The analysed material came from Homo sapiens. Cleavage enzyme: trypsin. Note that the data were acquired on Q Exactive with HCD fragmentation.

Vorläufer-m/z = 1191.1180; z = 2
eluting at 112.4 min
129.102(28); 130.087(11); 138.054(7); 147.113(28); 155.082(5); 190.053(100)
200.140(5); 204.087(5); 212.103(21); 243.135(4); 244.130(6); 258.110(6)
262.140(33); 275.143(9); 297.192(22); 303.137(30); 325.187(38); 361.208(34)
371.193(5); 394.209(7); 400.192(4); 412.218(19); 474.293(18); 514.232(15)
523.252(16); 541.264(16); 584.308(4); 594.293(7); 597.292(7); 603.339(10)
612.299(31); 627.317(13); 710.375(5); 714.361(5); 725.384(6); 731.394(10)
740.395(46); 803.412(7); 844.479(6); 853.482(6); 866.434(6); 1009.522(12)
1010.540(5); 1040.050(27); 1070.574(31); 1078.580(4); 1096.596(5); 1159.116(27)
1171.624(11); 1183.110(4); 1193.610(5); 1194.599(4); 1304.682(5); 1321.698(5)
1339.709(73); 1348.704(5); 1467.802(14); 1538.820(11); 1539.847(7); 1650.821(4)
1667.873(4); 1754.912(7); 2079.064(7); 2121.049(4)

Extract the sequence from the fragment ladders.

Precursor: m/z 1191.1180; charge: 2+; neutral mass: 2380.221 Da.

y ions: C-terminus first, starting mass water plus a proton (19.018):
y1 147.113: +128.095 = K
y2 262.140: +115.027 = D
y3 361.208: +99.068 = V
y4 474.293: +113.085 = L/I
y5 603.339: +129.046 = E
y6 731.394: +128.055 = Q
y7 844.479: +113.085 = L/I
y9 1070.574: +226.095 = tentatively E + P, order unknown
y10 1171.624: +101.050 = T
y12 1339.709: +168.085 = tentatively A + P, order unknown
y13 1467.802: +128.093 = K
y15 1667.873: +200.071 = tentatively A + E, order unknown
y16 1754.912: +87.039 = S
The whole peptide (MH+) lies 626.32 above the last y ion, matching a stretch of undetermined residues

b ions in order from the N-terminus, measured from a proton (1.007):
b1 190.053: +189.046 = M(+15.99) with the terminal +42.01
b2 303.137: +113.084 = L/I
b3 400.192: +97.055 = P
b ion 514.232: +114.040 = a mass that would fit N, or G + G
b ion 627.317: +113.085 = L/I
b ion 1650.821: +1023.504 = a stretch of undetermined residues

These steps get as far as [Acetyl]-M[Oxidation]LP(114.040 Da)LS(200.071 Da)K(168.085 Da)T(226.095 Da)LQELVDK, leaving the gaps open. L = Leu or Ile.

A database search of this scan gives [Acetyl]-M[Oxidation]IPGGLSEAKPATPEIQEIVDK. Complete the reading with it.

114.040 = GG (calculated 114.043)
200.071 = EA (calculated 200.080)
168.085 = PA (calculated 168.090)
226.095 = PE (calculated 226.095)
The peptide's calculated mass is 2380.220 Da.

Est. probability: 0.99
Ions assigned: {"129.102": "y1-H2O", "130.087": "y1-NH3", "147.113": "y1", "155.082": "PG internal", "190.053": "b1", "200.140": "AK internal", "212.103": "PGG internal", "243.135": "EI internal", "244.130": "y2-H2O", "258.110": "QE internal", "262.140": "y2", "275.143": "a2", "297.192": "AKP internal", "303.137": "b2", "325.187": "IPGG internal", "361.208": "y3", "371.193": "EIQ internal", "400.192": "b3", "412.218": "PGGLS internal", "474.293": "y4", "514.232": "b5", "541.264": "PGGLSE internal", "597.292": "b12-NH3++", "603.339": "y5", "627.317": "b6", "710.375": "PEIQEI internal", "731.394": "y6", "844.479": "y7", "1040.050": "y20++", "1070.574": "y9", "1096.596": "y21++", "1159.116": "prec-CH4SO++", "1171.624": "y10", "1321.698": "y12-H2O", "1339.709": "y12", "1467.802": "y13", "1650.821": "b16", "1667.873": "y15", "1754.912": "y16"}